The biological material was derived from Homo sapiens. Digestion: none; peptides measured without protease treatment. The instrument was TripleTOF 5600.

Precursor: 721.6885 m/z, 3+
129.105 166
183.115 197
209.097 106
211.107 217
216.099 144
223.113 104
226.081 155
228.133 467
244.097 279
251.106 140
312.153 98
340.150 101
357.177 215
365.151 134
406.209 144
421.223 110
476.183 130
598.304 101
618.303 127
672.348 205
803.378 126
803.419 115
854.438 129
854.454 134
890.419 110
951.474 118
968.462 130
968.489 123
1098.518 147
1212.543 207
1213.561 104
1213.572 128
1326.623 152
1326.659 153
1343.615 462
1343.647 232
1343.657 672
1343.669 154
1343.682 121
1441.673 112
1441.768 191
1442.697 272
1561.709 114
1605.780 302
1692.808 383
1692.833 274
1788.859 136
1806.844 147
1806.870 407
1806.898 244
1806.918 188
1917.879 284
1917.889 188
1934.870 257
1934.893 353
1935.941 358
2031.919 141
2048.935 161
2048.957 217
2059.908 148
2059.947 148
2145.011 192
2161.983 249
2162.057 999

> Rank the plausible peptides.
LNENSYVPREAGSQKDENL, 99%

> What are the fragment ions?
y5 618.303, y8 +GSQ 890.419, y12 1343.657, y13 +V 1442.697, y14 +Y 1605.780, y15 +S 1692.808, y16 +N 1806.870, y17 +E 1935.941, y17(2+) 968.462, b2 +LN 228.133, b3 +E 357.177, b16 1788.859, b17 +E 1917.889, b18 +N 2031.919, y12-NH3 1326.623, b2-NH3 211.107, b3-NH3 340.150, internal-AGS 216.099

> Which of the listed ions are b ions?
b2, b3, b16, b17 and b18.

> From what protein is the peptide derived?
Transferrin receptor protein 1 (TFRC, P02786), residues 147 to 165.

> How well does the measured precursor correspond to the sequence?
Theory gives m/z 721.6819; the error is then +9.1 ppm.